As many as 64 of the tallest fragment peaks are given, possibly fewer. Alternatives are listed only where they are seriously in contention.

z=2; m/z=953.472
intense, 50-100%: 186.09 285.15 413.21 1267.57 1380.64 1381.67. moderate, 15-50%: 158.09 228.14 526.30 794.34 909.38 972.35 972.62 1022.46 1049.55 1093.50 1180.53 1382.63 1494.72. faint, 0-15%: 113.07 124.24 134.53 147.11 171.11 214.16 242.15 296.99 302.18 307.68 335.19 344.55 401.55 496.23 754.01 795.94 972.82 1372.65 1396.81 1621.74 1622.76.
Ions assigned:
ion	m/z
y1 +K	147.11
y3 +ST	335.19
y7	794.34
y8 +D	909.38
y9 +L	1022.46
y10 +A	1093.50
y11 +S	1180.53
y12 +S	1267.57
y13 +I	1380.64
b2 +NA	186.09
b3 +V	285.15
b4 +Q	413.21
b5 +I	526.30
a2	158.09
internal-AV	171.11
internal-VQ	228.14
internal-QI	242.15
Proposed peptides:
1) NAVQIISSALDTDNESTK (very strong)
Mods: none; Molecular formula: C78H132N22O33; Bonds covered: 12 of 17; Protein match: Ankyrin repeat domain-containing protein 12 (ANKRD12, Q6UB98); Organism: Homo sapiens; Order taken from the database: N1-A2, T12-E15, S16-T17

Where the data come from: The biological source of the sample is Homo sapiens. Protease: trypsin. Spectra were acquired by HCD fragmentation.